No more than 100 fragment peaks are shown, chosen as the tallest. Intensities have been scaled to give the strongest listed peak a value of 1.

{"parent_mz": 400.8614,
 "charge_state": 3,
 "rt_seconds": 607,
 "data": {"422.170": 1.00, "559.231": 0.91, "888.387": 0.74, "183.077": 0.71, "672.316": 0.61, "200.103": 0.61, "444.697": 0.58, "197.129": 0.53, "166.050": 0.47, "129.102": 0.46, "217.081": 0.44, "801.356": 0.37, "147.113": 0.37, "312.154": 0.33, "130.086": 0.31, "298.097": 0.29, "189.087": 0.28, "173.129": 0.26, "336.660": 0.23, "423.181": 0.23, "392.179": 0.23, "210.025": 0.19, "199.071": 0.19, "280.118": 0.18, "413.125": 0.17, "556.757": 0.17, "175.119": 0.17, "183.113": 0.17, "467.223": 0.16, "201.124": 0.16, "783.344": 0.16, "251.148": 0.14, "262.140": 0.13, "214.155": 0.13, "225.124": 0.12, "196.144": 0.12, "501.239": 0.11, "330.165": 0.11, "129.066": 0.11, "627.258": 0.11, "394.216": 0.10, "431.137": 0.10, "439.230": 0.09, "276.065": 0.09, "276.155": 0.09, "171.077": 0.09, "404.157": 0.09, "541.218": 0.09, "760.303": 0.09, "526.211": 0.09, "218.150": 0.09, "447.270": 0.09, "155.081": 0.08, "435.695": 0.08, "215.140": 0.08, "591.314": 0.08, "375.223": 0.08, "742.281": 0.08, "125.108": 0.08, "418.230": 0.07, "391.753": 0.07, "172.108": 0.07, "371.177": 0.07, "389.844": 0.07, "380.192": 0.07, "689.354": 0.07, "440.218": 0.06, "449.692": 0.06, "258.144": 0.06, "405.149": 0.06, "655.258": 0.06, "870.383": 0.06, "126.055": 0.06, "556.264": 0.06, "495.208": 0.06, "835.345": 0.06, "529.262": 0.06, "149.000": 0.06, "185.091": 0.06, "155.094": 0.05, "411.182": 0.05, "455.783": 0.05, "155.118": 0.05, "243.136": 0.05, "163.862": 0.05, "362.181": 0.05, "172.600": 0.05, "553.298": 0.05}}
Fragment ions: y1-H2O 129.102 | y1-NH3 130.086 | y1 147.113 | a2 172.108 | internal LS-CO 173.129 | b2-NH3 183.077 | internal LS-H2O 183.113 | internal SE-CO 189.087 | internal SE-H2O 199.071 | b2 200.103 | internal LS 201.124 | internal EL-CO 215.140 | internal SE 217.081 | internal EL-H2O 225.124 | internal EL 243.136 | internal LH 251.148 | y2 262.140 | internal C[Carbamidomethyl]D 276.065 | y4++ 280.118 | internal HC[Carbamidomethyl] 298.097 | internal LSE-H2O 312.154 | internal LSE 330.165 | y5++ 336.660 | internal ELH-H2O 362.181 | internal ELH 380.192 | y6-H2O++ 392.179 | y3-H2O 404.157 | y3-NH3 405.149 | internal LHC[Carbamidomethyl] 411.182 | internal HC[Carbamidomethyl]D 413.125 | y3 422.170 | y7-H2O++ 435.695 | y7++ 444.697 | internal SELH 467.223 | y8++ 501.239 | internal LHC[Carbamidomethyl]D 526.211 | b5 529.262 | y4-H2O 541.218 | y9-H2O++ 556.264 | y9-NH3++ 556.757 | y4 559.231 | y5 672.316 | y6-H2O 783.344 | y6 801.356 | y7-H2O 870.383 | y7 888.387
Top candidate: AQLSELHC[Carbamidomethyl]DK (99%)
Elemental formula: C49H81N15O18S
Theoretical neutral mass: 1199.5605 Da
Precursor mass error: +1.6 ppm
Cleavages seen: 8 of 9
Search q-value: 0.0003
Specificity: one end was not made by the enzyme
Residues the ladder does not order: A1-Q2

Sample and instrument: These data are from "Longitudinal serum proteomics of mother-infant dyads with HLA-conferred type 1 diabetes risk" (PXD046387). Taxon: Homo sapiens. The sample: material: cord blood serum; clinical group: HLA-conferred type 1 diabetes risk; time: birth. Protein cleavage by trypsin. The peptide ions were fragmented by HCD; the mass spectrometer was Q Exactive HF.